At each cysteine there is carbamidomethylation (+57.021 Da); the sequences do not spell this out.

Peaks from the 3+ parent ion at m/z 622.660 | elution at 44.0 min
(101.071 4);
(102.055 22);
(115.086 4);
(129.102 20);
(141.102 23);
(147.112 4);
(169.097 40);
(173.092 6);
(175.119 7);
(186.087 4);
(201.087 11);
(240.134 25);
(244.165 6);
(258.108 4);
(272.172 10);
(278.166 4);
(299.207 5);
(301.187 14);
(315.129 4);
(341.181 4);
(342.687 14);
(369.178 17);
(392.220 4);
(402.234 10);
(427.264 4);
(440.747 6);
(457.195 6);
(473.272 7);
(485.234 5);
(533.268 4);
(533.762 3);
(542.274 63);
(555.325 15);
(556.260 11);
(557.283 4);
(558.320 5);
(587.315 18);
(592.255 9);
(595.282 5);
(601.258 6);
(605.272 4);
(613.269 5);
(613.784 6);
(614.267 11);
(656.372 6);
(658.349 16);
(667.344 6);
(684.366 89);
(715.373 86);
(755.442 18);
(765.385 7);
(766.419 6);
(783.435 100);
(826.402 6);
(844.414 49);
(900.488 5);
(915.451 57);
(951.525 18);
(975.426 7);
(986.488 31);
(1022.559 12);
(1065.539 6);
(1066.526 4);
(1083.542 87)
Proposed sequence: KVAAGQEVPAAEGANATGPK (very strong, 99%)
Modified residues: none; Molecular formula: C79H132N24O28; Calculated mass: 1864.9643 Da; Share of listed intensity explained: 88%; Backbone bonds with an ion: 16 of 19; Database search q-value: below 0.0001; Order not shown by the fragments: K1-A3, A4-G5
Labelled peaks:
(101.071 4) imm(Q);
(102.055 22) imm(E);
(115.086 4) ?;
(129.102 20) y1-H2O;
(141.102 23) b3-H2O(2+);
(147.112 4) y1;
(169.097 40) internal PA;
(173.092 6) internal AT;
(175.119 7) ?;
(186.087 4) internal GQ;
(201.087 11) internal AE;
(240.134 25) internal PAA;
(244.165 6) y2;
(258.108 4) internal QE;
(272.172 10) ?;
(278.166 4) b6(2+);
(299.207 5) b3;
(301.187 14) y3;
(315.129 4) internal GQE;
(341.181 4) ?;
(342.687 14) b7(2+);
(369.178 17) internal PAAE;
(392.220 4) b8(2+);
(402.234 10) y4;
(427.264 4) b5;
(440.747 6) b9(2+);
(457.195 6) ?;
(473.272 7) y5;
(485.234 5) y11-NH3(2+);
(533.268 4) y12-H2O(2+);
(533.762 3) y12-NH3(2+);
(542.274 63) y12(2+);
(555.325 15) b6;
(556.260 11) ?;
(557.283 4) ?;
(558.320 5) ?;
(587.315 18) y6;
(592.255 9) ?;
(595.282 5) ?;
(601.258 6) ?;
(605.272 4) ?;
(613.269 5) ?;
(613.784 6) ?;
(614.267 11) ?;
(656.372 6) a7;
(658.349 16) y7;
(667.344 6) b7-NH3;
(684.366 89) b7;
(715.373 86) y8;
(755.442 18) a8;
(765.385 7) ?;
(766.419 6) ?;
(783.435 100) b8;
(826.402 6) y9-H2O;
(844.414 49) y9;
(900.488 5) ?;
(915.451 57) y10;
(951.525 18) b10;
(975.426 7) ?;
(986.488 31) y11;
(1022.559 12) b11;
(1065.539 6) y12-H2O;
(1066.526 4) ?;
(1083.542 87) y12

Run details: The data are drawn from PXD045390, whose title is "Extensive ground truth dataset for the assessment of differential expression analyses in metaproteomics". Digestion: trypsin. How were the spectra acquired? On Orbitrap Exploris 480, using HCD.